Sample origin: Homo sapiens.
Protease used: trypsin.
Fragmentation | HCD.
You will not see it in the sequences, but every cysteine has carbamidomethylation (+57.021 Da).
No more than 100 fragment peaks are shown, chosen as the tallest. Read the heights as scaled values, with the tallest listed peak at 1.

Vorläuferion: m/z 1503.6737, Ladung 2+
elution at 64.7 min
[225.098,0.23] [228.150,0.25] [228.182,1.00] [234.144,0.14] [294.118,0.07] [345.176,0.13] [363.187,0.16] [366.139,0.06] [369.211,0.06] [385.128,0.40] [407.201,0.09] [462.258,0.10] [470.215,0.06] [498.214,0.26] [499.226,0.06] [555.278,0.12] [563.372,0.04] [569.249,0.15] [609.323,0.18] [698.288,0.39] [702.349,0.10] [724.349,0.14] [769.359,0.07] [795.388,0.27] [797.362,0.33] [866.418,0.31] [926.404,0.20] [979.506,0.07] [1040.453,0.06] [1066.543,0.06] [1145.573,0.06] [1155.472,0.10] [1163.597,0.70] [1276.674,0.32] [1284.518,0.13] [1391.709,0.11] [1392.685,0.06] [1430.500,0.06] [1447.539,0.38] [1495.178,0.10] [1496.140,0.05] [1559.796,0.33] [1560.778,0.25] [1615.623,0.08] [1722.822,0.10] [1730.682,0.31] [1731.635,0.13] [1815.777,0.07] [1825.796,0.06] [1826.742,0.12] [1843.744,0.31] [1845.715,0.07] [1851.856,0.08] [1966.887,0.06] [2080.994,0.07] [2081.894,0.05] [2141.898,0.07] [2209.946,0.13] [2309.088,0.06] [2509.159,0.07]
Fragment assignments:
234.14,y(2)+ +SK
363.19,y(3)+ +E
462.26,y(4)+ +V
609.32,y(5)+ +F
724.35,y(6)+ +D
795.39,y(7)+ +A
866.42,y(8)+ +A
979.51,y(9)+ +L
1066.54,y(10)+ +S
1163.60,y(11)+ +P
1276.67,y(12)+ +L
1391.71,y(13)+ +D
1559.80,y(15)+ +PA
1722.82,y(16)+ +M(diox)
1851.86,y(17)+ +E
1966.89,y(18)+ +D
2209.95,y(20)+ +EN
2509.16,y(23)+ +AEV
225.10,b(2)+ +SH
385.13,b(3)+ +C
498.21,b(4)+ +I
569.25,b(5)+ +A
698.29,b(6)+ +E
797.36,b(7)+ +V
926.40,b(8)+ +E
1040.45,b(9)+ +N
1155.47,b(10)+ +D
1284.52,b(11)+ +E
1447.54,b(12)+ +M(diox)
1615.62,b(14)+ +PA
1730.68,b(15)+ +D
1843.74,b(16)+ +L
345.18,y(3)-H2O+
1145.57,y(11)-H2O+
1430.50,b(12)-NH3+
1826.74,b(16)-NH3+
470.22,a(4)+
1495.18,precursor-NH3++
369.21,internal-PSLA
555.28,internal-PSLAAD
Shortlist:
#1 SHCIAEVENDEM(diox)PADLPSLAADFVESK (prob. 0.90)
Calculated monoisotopic mass: 3005.3270 Da
Mass error: +1.9 ppm
Intensity explained: 73%
Protein match: Albumin (ALB, P02768)
Residues: 311-337
Protein's organism: Homo sapiens
Neutral mass: 3005.333 Da
Order not fixed by the main ion series: S1-H2, P13-A14, S26-K27